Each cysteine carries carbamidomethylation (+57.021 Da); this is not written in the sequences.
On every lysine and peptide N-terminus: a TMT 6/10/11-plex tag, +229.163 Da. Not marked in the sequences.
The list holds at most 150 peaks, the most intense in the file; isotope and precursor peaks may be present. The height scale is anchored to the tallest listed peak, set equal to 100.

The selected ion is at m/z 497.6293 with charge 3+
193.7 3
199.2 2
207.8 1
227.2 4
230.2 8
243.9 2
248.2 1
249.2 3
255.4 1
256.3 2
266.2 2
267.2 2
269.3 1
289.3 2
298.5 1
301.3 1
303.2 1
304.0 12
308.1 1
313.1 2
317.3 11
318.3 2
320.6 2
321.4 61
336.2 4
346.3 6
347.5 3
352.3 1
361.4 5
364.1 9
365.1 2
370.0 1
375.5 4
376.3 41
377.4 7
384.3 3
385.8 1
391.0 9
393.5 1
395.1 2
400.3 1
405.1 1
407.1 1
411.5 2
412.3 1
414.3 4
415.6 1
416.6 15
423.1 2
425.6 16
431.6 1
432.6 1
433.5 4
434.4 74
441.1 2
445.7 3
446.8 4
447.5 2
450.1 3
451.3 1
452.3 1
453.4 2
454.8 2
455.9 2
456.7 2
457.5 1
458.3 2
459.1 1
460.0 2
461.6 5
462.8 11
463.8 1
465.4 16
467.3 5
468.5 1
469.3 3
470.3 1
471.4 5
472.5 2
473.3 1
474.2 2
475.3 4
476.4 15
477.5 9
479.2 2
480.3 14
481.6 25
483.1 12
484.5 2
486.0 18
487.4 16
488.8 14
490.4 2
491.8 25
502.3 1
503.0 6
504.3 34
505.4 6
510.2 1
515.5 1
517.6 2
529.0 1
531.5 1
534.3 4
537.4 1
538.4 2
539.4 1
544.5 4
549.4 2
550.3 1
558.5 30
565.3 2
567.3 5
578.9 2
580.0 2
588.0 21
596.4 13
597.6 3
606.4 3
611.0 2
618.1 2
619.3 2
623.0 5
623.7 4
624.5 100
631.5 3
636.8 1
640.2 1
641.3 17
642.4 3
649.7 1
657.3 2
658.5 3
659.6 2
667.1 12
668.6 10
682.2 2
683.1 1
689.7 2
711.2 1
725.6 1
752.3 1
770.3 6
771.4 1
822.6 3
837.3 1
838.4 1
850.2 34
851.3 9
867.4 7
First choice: SPPLPEHQK (confidence 99%)
Modified residues: only the fixed ones
Formula: C62[13C]8H113N15[15N]2O18
Monoisotopic mass: 1489.8659 Da
Error: +0.1 ppm
Intensity explained: 47%
Marked peaks: y1 = 376.3, y2 = 504.3, y3 = 641.3, y3++ = 321.4, y5 = 867.4, y5++ = 434.4, y8++ = 588.0, b1 = 317.3, b2 = 414.3, b4 = 624.5, b8++ = 558.5, y2-NH3 = 487.4, b4-H2O++ = 304.0, precursor-H2O+++ = 491.8, y1 isotope = 377.4, y2 isotope = 505.4, y3 isotope = 642.4

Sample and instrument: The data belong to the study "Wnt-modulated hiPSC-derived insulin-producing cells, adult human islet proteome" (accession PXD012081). Taxon: Homo sapiens. Conditions of this sample: run type: fraction series; material: hiPSC-derived pancreatic endocrine cells and adult pancreatic islets (mixed in TMT pool); extract: basic pH reversed-phase peptide fraction. Cleavage enzyme: trypsin. The fragmentation method was CID, and the measurements were made on Orbitrap Fusion. Fragment m/z values are accurate only to about 0.5.